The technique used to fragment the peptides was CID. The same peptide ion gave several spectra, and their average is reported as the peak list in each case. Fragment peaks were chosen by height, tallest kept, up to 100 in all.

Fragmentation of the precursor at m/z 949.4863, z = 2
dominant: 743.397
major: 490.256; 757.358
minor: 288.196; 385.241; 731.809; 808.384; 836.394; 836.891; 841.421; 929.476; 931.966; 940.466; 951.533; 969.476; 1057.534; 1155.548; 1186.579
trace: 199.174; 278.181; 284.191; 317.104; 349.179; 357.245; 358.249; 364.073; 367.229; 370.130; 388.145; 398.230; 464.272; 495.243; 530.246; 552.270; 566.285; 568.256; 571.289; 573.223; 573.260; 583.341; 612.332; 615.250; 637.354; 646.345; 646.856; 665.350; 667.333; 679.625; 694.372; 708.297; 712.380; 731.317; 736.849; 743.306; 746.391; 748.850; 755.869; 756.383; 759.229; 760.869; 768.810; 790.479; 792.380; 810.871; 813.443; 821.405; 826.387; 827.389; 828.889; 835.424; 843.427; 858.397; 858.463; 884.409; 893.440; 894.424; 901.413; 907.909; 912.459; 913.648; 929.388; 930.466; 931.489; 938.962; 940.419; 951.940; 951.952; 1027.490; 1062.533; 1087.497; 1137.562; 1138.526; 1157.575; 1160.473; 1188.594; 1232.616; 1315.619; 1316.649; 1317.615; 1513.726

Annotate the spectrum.
199.17 -> a2, 284.19 -> b3, 288.20 -> y2, 357.25 -> a4, 367.23 -> b4-H2O, 385.24 -> b4, 490.26 -> y4, 573.22 -> int(EEQW), 583.34 -> b6, 646.35 -> y6, 694.37 -> b7-H2O, 712.38 -> b7, 743.40 -> y7, 748.85 -> y13-NH3++, 757.36 -> y13++, 827.39 -> y15-H2O++, 836.39 -> y15++, 836.89 -> y15++ isotope, 841.42 -> b8, 884.41 -> y16-NH3++, 912.46 -> y8-NH3, 929.48 -> y8, 930.47 -> y8 isotope, 940.47 -> prec-H2O++, 969.48 -> b9, 1057.53 -> y9, 1137.56 -> b10-H2O, 1138.53 -> b10-NH3, 1155.55 -> b10, 1186.58 -> y10, 1315.62 -> y11, 1513.73 -> y13

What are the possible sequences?
LLGTPTEEQWPGVSDLR
ID confidence: very strong, 99%

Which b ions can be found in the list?
b3, b4, b6, b7, b8, b9 and b10.

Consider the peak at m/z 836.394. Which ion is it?
What appears at m/z 836.394 is y15++, namely the last 15 residues (GTPTEEQWPGVSDLR), charge 2+.

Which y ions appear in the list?
y2, y4, y6, y7, y8, y9, y10, y11, y13 and y15.